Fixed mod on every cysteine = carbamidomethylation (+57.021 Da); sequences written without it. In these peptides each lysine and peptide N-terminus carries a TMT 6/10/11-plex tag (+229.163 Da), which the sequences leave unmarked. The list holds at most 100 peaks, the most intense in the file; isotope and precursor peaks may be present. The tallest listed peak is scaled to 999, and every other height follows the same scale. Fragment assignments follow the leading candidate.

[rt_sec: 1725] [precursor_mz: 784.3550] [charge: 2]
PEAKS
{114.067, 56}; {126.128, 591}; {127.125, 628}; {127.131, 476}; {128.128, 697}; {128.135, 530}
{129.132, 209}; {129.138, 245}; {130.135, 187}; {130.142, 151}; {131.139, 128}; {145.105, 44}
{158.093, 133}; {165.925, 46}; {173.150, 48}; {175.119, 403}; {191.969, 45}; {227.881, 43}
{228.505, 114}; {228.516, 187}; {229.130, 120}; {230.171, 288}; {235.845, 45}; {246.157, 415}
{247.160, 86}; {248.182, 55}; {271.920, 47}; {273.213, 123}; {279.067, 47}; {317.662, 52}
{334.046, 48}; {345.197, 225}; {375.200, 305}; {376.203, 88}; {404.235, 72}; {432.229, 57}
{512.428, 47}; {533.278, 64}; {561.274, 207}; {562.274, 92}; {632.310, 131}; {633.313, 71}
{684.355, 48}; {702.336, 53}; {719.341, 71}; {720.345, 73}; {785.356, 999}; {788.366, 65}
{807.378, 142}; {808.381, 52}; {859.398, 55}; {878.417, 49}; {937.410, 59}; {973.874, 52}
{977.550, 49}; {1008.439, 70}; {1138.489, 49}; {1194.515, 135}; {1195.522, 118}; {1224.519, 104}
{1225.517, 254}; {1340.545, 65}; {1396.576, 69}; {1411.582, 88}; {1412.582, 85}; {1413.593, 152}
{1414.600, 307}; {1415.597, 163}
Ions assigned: 126.128 -> reporter | 127.125 -> reporter | 127.131 -> reporter | 128.128 -> reporter | 128.135 -> reporter | 129.132 -> reporter | 129.138 -> reporter | 130.135 -> reporter | 130.142 -> reporter | 131.139 -> reporter | 158.093 -> y1-NH3+ | 175.119 -> y1+ | 229.130 -> y2-NH3+ | 230.171 -> tag ion | 246.157 -> y2+ | 247.160 -> y2+ isotope | 345.197 -> b1+ | 375.200 -> y3+ | 376.203 -> y3+ isotope | 404.235 -> a2+ | 432.229 -> b2+ | 533.278 -> a3+ | 561.274 -> b3+ | 562.274 -> b3+ isotope | 632.310 -> b4+ | 633.313 -> b4+ isotope | 719.341 -> b5+ | 788.366 -> b6-H2O+ | 859.398 -> b7-H2O+
Call: DSEASSANSDEAR - 0.99
PTMs: only the fixed ones | Elemental formula: C57[13C]4H99N18[15N]O29 | Calculated monoisotopic mass: 1566.6961 Da | Protein match: rRNA biogenesis protein RRP5 (RRP5, Q05022) | Taxon: Saccharomyces cerevisiae | Measured neutral mass: 1566.695 Da | Residues whose order the peaks leave open: S6-D10

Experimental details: Organism: Saccharomyces cerevisiae. Nuclei isolated with a kit, bead-beaten in urea buffer, reduced, alkylated, methanol/chloroform precipitated, trypsin digested, C18 desalted, TMT labelled and pooled; nano C18 LC, 2 h gradient, Q Exactive HF-X, HCD MS2. Cleaved with trypsin.